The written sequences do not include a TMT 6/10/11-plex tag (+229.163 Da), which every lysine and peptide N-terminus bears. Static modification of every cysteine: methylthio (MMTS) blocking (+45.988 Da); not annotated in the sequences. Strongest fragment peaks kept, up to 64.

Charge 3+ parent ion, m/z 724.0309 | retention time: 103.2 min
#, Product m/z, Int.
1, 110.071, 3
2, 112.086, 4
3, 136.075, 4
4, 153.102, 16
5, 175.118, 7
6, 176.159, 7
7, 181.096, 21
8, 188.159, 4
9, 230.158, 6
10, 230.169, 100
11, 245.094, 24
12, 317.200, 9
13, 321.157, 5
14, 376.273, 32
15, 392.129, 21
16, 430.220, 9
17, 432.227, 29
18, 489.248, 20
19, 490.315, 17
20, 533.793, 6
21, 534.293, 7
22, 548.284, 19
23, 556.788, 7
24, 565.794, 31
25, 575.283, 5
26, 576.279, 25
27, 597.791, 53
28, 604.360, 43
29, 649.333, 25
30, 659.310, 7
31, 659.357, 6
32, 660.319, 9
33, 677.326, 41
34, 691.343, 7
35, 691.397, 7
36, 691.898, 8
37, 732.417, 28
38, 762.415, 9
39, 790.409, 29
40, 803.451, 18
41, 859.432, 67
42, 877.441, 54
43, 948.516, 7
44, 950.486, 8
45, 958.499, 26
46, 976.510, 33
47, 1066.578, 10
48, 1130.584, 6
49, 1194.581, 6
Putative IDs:
#1 SDGSTISVPM[Oxidation]M[Oxidation]AQNNK, confident, 99%
Modified residues: oxidation on M10 and oxidation on M11
Theoretical neutral mass: 2169.0811 Da
Error: -4.7 ppm
Explained intensity: 83%
Bond coverage: 14 of 15
Protein: Plasminogen activator inhibitor 1 (Serpine1, P20961)
Organism: Rattus norvegicus
Observed mass: 2169.071 Da
Fragment annotation: 376.27 [y1 +K]; 490.32 [y2 +N]; 604.36 [y3 +N]; 732.42 [y4 +Q]; 803.45 [y5 +A]; 950.49 [y6 +M[Oxidation]]; 1194.58 [y8 +PM[Oxidation]]; 597.79 [y8++]; 317.20 [b1 +S]; 432.23 [b2 +D]; 489.25 [b3 +G]; 576.28 [b4 +S]; 677.33 [b5 +T]; 790.41 [b6 +I]; 877.44 [b7 +S]; 976.51 [b8 +V]; 565.79 [y8-CH4SO++]; 659.31 [b5-H2O]; 859.43 [b7-H2O]; 958.50 [b8-H2O]; 548.28 [a4]; 649.33 [a5]; 762.42 [a6]; 948.52 [a8]; 245.09 [internal PM[Oxidation]]; 392.13 [internal PM[Oxidation]M[Oxidation]]; 230.17 [whole tag]

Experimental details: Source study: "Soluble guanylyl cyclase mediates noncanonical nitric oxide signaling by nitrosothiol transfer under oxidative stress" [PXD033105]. The study's record names Mus musculus and Rattus norvegicus. Protease: trypsin. Instrument for these spectra: Q Exactive HF.